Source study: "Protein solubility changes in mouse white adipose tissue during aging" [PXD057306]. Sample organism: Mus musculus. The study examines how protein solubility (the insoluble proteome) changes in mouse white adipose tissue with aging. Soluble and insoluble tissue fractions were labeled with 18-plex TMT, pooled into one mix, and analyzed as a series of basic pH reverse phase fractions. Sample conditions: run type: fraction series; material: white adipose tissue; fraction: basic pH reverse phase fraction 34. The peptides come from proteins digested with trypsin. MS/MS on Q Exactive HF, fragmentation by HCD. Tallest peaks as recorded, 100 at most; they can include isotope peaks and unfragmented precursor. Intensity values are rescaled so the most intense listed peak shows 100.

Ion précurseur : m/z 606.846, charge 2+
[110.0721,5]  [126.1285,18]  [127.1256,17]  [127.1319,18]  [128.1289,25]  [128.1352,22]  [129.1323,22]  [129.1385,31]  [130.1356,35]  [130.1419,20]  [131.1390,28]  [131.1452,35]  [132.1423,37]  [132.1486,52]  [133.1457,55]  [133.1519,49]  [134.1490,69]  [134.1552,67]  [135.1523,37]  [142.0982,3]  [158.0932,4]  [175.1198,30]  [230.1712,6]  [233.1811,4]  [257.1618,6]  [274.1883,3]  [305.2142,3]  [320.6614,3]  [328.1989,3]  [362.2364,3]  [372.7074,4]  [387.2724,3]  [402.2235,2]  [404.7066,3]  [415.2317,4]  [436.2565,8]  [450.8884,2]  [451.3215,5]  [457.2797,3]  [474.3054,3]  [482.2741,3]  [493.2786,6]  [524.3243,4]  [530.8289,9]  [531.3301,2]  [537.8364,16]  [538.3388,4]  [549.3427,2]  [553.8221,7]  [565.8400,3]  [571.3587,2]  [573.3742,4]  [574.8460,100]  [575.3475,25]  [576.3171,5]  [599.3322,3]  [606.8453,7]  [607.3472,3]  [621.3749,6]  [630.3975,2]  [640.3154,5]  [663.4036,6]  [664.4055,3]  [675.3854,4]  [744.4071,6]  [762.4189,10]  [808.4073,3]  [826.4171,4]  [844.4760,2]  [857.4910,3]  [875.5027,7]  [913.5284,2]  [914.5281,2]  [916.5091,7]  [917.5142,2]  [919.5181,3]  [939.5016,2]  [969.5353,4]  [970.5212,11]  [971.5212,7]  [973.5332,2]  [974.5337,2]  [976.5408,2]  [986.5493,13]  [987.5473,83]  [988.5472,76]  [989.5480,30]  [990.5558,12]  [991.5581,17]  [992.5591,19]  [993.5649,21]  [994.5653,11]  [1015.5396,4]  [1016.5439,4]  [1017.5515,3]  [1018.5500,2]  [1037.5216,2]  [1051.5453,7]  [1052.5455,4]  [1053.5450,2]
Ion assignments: 175.12 y1, 274.19 y2, 387.27 y3, 474.31 y4, 573.37 y5, 362.24 b1, 493.28 b2, 640.32 b3, 826.42 b5, 939.50 b6, 158.09 y1-NH3, 257.16 y2-NH3, 457.28 y4-NH3, 576.32 b3-CH4SO, 675.39 b4-CH4SO, 762.42 b5-CH4SO, 808.41 b5-H2O, 875.50 b6-CH4SO, 574.85 parent-CH4SO++, 606.85 parent++, 305.21 tag ion, 126.13 reporter ion, 127.13 reporter ion, 127.13 reporter ion, 128.13 reporter ion, 128.14 reporter ion, 129.13 reporter ion, 129.14 reporter ion, 130.14 reporter ion, 130.14 reporter ion, 131.14 reporter ion, 131.15 reporter ion, 132.14 reporter ion, 132.15 reporter ion, 133.15 reporter ion, 133.15 reporter ion, 134.15 reporter ion, 134.16 reporter ion, 135.15 reporter ion, 575.35 parent-CH4SO++ iso1, 607.35 parent++ iso1
What it could be: {"[TMTpro]-GMM[Oxidation]VSLVR": "90%"}
Mods: a TMTpro tag on the N-terminus and oxidation on M3
Calculated monoisotopic mass: 1211.6691 Da
Explained intensity: 64%
Backbone bonds with an ion: 7 of 7
Protein match: Collagen alpha-6(VI) chain (Col6a6, Q8C6K9)
Protein positions: 1777-1784
Taxon: Mus musculus
Measured neutral mass: 1211.677 Da
Order not shown by the fragments: none